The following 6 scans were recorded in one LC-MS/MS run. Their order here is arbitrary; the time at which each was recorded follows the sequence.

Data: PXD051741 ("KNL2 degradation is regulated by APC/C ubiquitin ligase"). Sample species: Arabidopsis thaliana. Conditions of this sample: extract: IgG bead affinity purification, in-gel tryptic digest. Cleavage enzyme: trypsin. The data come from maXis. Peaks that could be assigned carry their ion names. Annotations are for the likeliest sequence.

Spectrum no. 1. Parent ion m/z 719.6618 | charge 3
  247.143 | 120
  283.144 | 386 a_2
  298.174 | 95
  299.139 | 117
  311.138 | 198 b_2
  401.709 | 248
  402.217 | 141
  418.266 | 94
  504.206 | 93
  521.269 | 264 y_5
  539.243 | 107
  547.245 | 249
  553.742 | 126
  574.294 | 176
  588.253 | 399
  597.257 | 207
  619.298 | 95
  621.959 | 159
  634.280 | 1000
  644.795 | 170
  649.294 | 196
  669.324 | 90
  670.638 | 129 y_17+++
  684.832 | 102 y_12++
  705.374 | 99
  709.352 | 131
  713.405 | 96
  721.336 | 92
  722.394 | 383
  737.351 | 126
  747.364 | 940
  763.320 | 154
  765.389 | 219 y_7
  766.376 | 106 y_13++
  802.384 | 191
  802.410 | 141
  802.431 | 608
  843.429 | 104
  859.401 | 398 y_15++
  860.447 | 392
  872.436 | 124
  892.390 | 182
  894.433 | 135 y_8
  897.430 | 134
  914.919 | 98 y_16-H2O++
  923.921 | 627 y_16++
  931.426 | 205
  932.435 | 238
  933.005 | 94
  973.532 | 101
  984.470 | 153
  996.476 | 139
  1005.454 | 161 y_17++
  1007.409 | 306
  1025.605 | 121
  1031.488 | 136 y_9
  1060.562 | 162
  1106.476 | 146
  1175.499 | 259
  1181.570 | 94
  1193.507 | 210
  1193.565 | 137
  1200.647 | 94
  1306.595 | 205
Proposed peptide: FYEDAYHSLHEMIGTSTR
Reliability: high, 99%
Could also be: none found
Recorded at 45.0 min

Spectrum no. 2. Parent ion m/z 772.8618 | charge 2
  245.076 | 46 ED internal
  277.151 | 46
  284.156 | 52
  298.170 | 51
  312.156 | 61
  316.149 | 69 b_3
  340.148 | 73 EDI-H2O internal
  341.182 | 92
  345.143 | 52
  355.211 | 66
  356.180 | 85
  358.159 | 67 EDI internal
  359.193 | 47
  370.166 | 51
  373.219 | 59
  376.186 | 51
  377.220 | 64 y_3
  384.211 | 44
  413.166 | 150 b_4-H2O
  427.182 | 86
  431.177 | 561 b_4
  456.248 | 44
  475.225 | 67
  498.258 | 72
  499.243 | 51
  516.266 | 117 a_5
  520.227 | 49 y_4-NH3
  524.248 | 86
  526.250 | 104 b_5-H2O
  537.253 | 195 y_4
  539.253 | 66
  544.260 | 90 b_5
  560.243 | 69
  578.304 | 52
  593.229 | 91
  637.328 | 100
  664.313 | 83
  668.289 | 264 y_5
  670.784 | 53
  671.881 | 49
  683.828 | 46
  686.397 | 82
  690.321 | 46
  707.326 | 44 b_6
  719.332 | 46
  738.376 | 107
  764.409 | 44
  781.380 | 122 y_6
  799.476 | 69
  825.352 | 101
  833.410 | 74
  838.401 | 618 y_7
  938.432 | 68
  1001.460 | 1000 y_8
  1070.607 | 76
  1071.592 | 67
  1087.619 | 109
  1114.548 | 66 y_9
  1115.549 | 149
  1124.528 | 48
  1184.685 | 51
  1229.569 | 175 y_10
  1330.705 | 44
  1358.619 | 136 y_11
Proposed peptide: SVEDIYGLMC(cam)MVK
Reliability: high, 99%
Could also be: none found
Recorded at 64.6 min

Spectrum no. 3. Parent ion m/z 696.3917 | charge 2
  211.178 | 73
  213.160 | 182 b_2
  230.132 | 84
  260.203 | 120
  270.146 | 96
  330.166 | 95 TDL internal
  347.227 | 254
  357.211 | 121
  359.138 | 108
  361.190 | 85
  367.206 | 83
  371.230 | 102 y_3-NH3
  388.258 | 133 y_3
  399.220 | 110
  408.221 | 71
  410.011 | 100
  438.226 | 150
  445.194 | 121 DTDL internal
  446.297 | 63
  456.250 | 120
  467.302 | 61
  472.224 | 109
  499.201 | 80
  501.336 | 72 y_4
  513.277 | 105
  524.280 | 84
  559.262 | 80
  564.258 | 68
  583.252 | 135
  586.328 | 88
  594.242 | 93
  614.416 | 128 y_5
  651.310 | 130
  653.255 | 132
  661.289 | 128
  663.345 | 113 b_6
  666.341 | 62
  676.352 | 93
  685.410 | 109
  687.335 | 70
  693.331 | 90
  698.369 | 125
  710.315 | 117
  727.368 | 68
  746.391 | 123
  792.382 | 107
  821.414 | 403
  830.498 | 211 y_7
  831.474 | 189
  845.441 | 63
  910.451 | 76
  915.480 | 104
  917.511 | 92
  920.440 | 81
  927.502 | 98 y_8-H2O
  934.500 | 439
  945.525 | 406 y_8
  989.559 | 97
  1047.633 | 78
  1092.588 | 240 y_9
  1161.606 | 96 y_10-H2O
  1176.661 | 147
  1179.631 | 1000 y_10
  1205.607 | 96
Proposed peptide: VLSFDTDLLQLK
Reliability: high, 99%
Could also be: none found
Recorded at 62.9 min

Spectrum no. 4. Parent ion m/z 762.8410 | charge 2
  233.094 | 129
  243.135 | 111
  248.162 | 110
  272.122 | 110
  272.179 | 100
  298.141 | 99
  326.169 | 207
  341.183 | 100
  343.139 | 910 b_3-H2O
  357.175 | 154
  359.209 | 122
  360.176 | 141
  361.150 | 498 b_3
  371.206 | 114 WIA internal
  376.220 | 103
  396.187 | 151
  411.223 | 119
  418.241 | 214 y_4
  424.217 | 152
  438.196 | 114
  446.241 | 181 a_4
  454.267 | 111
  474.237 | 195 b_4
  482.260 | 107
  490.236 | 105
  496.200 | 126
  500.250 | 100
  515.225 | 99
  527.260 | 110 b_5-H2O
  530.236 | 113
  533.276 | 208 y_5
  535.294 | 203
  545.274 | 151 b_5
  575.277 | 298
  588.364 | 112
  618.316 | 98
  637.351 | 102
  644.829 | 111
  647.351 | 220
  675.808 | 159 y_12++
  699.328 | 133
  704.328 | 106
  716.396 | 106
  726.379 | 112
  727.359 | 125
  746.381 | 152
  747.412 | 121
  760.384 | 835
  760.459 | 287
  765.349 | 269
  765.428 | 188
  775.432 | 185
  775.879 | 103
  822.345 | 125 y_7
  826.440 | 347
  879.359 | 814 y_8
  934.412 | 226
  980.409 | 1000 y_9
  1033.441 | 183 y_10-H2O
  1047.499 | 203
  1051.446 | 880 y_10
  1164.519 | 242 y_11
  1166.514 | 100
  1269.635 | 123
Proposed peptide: SSWIATGC(cam)EDGSVR
Reliability: high, 99%
Could also be: none found
Recorded at 34.6 min

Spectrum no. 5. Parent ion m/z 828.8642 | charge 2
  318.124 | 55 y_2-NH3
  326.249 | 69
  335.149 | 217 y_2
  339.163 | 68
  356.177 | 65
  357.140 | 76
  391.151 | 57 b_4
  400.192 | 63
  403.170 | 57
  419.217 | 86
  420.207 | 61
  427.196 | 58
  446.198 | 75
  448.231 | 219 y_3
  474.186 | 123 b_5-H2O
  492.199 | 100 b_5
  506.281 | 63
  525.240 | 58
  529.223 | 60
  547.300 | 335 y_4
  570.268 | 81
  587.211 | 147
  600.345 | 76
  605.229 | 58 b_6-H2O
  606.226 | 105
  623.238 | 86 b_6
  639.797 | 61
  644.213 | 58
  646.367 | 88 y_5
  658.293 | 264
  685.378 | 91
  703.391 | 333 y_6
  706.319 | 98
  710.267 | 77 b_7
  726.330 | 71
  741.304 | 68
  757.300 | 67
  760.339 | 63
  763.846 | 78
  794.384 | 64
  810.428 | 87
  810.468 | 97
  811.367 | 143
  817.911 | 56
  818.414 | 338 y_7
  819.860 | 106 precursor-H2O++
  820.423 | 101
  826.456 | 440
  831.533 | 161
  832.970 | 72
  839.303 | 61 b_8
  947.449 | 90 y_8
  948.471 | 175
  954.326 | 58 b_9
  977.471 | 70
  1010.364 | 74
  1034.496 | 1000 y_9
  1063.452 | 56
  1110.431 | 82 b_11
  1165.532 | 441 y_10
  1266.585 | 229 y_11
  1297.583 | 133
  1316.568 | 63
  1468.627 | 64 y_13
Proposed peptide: TSSDTMSEDGVVIC(cam)R
Reliability: high, 99%
Could also be: none found
Recorded at 35.0 min

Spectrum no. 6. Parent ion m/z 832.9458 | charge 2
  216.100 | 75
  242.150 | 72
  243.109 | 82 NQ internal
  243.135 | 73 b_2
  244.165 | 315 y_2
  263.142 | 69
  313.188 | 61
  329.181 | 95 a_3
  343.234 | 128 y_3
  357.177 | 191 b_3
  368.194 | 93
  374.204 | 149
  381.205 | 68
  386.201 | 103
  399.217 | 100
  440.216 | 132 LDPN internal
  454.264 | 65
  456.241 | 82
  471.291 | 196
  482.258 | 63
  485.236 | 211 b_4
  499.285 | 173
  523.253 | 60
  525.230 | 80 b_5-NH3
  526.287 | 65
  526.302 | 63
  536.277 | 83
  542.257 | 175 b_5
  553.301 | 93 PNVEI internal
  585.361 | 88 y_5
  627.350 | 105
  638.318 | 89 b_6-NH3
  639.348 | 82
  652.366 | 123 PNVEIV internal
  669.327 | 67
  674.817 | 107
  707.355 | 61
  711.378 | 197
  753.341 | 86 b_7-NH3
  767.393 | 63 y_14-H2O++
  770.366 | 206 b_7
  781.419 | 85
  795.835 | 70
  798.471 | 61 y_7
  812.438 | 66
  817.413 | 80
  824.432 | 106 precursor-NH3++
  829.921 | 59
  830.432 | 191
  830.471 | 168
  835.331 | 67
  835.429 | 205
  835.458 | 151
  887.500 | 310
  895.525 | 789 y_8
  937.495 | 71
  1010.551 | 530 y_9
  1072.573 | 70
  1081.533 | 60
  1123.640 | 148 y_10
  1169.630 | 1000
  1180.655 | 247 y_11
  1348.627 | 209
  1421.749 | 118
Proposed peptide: LENQGLDPNVEIVPK
Reliability: high, 99%
Could also be: none found
Recorded at 44.4 min